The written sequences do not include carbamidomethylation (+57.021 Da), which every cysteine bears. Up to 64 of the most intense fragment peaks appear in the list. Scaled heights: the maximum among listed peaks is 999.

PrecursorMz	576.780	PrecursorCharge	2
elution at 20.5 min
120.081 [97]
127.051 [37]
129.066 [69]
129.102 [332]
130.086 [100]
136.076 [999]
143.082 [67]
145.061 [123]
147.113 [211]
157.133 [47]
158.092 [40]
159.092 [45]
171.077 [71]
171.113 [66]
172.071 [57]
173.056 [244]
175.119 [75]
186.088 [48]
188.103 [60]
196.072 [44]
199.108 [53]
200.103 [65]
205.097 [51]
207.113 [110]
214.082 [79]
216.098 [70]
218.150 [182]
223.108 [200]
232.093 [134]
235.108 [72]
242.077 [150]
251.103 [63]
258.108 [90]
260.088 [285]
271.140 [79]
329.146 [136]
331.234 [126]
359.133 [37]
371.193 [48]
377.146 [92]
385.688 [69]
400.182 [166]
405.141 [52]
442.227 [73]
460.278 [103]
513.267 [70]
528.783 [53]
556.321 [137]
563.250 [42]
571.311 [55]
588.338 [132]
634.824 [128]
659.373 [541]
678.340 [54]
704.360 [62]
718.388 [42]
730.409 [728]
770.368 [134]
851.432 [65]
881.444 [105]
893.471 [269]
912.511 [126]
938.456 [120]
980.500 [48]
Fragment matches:
- 147.113: y1 +K
- 218.150: y2 +A
- 331.234: y3 +I
- 460.278: y4 +E
- 588.338: y5 +Q
- 659.373: y6 +A
- 730.409: y7 +A
- 893.471: y8 +Y
- 980.500: y9 +S
- 173.056: b2 +DG
- 260.088: b3 +S
- 129.102: y1-H2O
- 130.086: y1-NH3
- 571.311: y5-NH3
- 242.077: b3-H2O
- 405.141: b4-H2O
- 145.061: a2
- 232.093: a3
- 143.082: int AA
- 200.103: int AQ
- 207.113: int YA-CO
- 223.108: int SY-CO
- 235.108: int YA
- 251.103: int SY
- 258.108: int QE
- 271.140: int AAQ
- 329.146: int AQE
- 371.193: int QEI
- 400.182: int AAQE
- 442.227: int AQEI
- 136.076: imm. Y
Proposed sequence: DGSYAAQEIAK [99%]
Modified residues: none; Formula: C49H77N13O19; Explained intensity: 72%; Neutral mass: 1151.545 Da; Residues whose order the peaks leave open: D1-G2

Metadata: Proteins were cut into peptides with trypsin. For these measurements the instrument was Q Exactive HF and fragmentation was done by HCD.